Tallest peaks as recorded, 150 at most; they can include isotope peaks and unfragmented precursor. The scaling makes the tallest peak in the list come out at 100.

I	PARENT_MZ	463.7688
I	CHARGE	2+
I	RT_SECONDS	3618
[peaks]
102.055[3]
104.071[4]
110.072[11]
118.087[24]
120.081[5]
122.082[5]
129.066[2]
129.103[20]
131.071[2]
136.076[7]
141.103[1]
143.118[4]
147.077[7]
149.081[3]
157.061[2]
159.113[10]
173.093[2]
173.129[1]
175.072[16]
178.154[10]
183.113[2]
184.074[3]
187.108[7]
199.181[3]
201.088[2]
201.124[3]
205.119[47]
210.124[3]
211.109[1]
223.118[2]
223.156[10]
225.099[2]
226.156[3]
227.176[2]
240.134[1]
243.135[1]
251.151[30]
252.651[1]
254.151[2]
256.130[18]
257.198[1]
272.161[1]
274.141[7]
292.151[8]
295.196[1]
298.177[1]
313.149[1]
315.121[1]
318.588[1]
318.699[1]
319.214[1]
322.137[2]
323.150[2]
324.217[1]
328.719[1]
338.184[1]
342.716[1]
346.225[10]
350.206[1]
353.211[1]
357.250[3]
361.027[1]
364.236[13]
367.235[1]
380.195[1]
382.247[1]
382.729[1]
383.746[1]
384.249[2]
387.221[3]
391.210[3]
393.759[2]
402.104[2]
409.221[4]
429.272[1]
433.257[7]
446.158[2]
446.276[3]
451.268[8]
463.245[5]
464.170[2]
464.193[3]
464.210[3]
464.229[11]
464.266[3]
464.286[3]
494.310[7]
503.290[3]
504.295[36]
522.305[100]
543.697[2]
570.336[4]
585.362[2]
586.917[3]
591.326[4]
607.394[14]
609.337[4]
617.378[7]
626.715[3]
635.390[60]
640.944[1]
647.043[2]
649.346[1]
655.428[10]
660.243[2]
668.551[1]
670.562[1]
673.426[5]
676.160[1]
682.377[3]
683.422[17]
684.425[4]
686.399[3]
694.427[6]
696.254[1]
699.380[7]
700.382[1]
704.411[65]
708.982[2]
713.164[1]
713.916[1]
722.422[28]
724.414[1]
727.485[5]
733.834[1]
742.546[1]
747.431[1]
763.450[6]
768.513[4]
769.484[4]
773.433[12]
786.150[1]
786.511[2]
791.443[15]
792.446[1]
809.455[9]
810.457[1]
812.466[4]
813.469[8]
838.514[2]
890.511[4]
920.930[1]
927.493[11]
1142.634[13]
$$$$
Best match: HLLSAISSV (99%)
Calculated mass: 925.5233 Da
Bonds covered: 7 of 8
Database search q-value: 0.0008
Protein's organism: Homo sapiens
Order not shown by the fragments: H1-L2
Identified fragments: 110.072 = imm H; 118.087 = y1; 147.077 = SS-CO internal; 157.061 = SS-H2O internal; 173.129 = LS-CO internal; 175.072 = SS internal; 183.113 = LS-H2O internal; 187.108 = y2-H2O; 199.181 = LL-CO internal; 201.124 = LS internal; 205.119 = y2; 223.156 = a2; 227.176 = LL internal; 251.151 = b2; 252.651 = b5-H2O++; 254.151 = LSA-H2O internal; 272.161 = LSA internal; 274.141 = y3-H2O; 292.151 = y3; 346.225 = b3-H2O; 364.236 = b3; 387.221 = y4-H2O; 433.257 = b4-H2O; 451.268 = b4; 494.310 = a5; 504.295 = b5-H2O; 522.305 = b5; 607.394 = a6; 617.378 = b6-H2O; 635.390 = b6; 694.427 = a7; 704.411 = b7-H2O; 722.422 = b7; 791.443 = b8-H2O; 792.446 = b8-H2O isotope; 809.455 = b8; 810.457 = b8 isotope

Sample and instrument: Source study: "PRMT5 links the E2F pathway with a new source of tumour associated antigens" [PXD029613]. Taxonomy: Homo sapiens. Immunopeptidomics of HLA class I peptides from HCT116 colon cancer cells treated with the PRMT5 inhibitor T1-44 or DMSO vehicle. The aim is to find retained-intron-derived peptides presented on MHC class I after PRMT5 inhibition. Conditions of this sample: strain: HCT116; material: colon cancer cells. A protease was not used on the sample before the peptides were measured. MS instrument: Orbitrap Fusion Lumos.